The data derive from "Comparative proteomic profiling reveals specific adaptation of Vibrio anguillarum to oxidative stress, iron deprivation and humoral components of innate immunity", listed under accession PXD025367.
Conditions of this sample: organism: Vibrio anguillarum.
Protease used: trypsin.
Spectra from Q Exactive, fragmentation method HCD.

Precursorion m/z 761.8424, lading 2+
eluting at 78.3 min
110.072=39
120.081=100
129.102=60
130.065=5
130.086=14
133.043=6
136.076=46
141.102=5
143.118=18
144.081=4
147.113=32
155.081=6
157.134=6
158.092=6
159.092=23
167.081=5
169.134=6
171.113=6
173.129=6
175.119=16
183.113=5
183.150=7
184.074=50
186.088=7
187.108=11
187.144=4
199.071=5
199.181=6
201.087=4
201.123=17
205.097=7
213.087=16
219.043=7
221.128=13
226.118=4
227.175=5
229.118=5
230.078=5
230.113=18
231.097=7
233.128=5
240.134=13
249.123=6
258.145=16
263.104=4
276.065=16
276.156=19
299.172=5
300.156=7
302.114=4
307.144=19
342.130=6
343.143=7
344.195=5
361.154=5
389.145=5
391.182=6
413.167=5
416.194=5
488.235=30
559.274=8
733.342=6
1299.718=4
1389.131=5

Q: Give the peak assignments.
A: 147.113 y1 +K; 276.156 y2 +E; 391.182 y3 +D; 488.235 y4 +P; 559.274 y5 +A; 219.043 b2 +CD; 276.065 b3 +G; 389.145 b4 +I; 129.102 y1-H2O; 130.086 y1-NH3; 258.145 y2-H2O; 361.154 a4; 300.156 internal GIE; 342.130 internal PDE; 413.167 internal APDE; 120.081 imm F

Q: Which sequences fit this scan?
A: {"CDGIEFDAIAPDEK": "secure, 99%"}

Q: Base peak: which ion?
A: The ion imm F accounts for m/z 120.081: the immonium ion of phenylalanine.

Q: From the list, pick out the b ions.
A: b2, b3 and b4.